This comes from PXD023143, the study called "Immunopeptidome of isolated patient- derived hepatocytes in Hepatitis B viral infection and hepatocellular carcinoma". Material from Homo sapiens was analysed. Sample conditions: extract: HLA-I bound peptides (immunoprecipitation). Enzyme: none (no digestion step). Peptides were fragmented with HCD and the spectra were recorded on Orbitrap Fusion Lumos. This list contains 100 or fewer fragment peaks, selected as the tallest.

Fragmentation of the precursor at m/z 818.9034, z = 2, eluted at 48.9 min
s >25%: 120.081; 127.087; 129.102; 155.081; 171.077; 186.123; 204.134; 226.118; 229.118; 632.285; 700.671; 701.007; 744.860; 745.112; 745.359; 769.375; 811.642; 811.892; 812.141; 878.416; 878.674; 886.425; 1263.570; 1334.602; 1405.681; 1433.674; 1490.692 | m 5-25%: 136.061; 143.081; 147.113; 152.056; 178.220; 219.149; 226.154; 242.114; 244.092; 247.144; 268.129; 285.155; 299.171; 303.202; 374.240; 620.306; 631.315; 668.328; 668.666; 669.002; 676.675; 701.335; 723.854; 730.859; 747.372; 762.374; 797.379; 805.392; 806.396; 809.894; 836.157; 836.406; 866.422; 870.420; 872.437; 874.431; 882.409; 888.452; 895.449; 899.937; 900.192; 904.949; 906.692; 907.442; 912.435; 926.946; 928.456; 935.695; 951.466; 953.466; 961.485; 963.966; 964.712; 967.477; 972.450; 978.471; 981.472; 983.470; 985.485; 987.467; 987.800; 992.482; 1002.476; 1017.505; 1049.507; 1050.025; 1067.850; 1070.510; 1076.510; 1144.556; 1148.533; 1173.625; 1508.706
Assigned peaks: y1-H2O at 129.102, y2 at 204.134, b11 at 1263.570, imm F at 120.081, b13 at 1433.674, b12 at 1334.602, a13 at 1405.681, b11++ at 632.285, y2-H2O at 186.123, b14 at 1490.692, a2 at 219.149, p-H2O++ at 809.894, b9 at 1017.505, y3 at 303.202, y1 at 147.113, y4 at 374.240, y12++ at 631.315, b8 at 888.452, b10 at 1148.533, y6 at 620.306, b2 at 247.144
Call: FVEGAREVEMDAVGK (confidence 99%)
Theoretical neutral mass: 1635.7927 Da; Precursor mass error: -0.3 ppm; Cleavages seen: 9 of 14; Organism: Homo sapiens; Precursor neutral mass: 1635.792 Da